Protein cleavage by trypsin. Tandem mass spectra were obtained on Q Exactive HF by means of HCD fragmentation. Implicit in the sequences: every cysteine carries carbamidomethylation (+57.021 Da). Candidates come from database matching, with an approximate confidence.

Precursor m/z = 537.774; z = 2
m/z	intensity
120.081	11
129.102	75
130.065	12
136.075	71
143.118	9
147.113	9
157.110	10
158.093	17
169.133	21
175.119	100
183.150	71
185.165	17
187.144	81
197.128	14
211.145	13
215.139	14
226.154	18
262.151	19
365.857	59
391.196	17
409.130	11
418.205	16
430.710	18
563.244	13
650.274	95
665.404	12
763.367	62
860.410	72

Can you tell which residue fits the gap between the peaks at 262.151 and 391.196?
The gap comes to 129.045. The residue that fits is glutamate (E), residue mass 129.043.

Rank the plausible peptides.
TLPLSGDESR, high

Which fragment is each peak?
157.110: y_1-H2O, 158.093: y_1-NH3, 175.119: y_1, 183.150: internal-LP-CO, 187.144: a_2, 197.128: b_2-H2O, 211.145: internal-LP, 215.139: b_2, 262.151: y_2, 391.196: y_3, 430.710: y_8 2+, 563.244: y_5, 650.274: y_6, 860.410: y_8

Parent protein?
(thale cress) hypothetical protein (AXX17_At3g48390, A0A384LEC5), residues 40 to 49; the same sequence is also encoded elsewhere (other genes: 1).

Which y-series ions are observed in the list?
y1, y2, y3, y5, y6 and y8.